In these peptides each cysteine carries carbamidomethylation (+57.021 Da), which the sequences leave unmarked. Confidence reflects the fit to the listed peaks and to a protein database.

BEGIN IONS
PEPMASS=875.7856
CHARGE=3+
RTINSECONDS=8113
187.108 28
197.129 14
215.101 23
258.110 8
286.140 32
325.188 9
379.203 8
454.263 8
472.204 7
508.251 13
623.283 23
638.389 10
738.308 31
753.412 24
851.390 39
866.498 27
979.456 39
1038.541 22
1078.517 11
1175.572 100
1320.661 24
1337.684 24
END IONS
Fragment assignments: 379.203 (y3), 508.251 (y4), 623.283 (y5), 738.308 (y6), 851.390 (y7), 979.456 (y8), 1078.517 (y9), 1175.572 (y10), 215.101 (b2), 286.140 (b3), 472.204 (b5), 1038.541 (b10), 1337.684 (b13), 1320.661 (b13-NH3), 187.108 (a2), 197.129 (int. PV), 258.110 (int. AAD), 325.188 (int. PVQ), 454.263 (int. LPDK), 638.389 (int. PDKLIA)
Peptide: DVAADLPDKLIADLPVQLDDEFGR
Confidence: very high
Modifications: none
Monoisotopic mass: 2624.3334 Da
Intensity explained: 90%
Neutral mass: 2624.335 Da

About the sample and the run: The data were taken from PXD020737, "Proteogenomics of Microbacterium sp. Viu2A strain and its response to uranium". The biological material was derived from Microbacterium sp. Proteins separated briefly by SDS-PAGE, excised as polyacrylamide bands, trypsin-digested; peptides analysed by nanoLC-MS/MS on a Q Exactive HF with a 180-min gradient. Conditions of this sample: strain: Viu2A. Digested with trypsin. Data were collected on Q Exactive HF.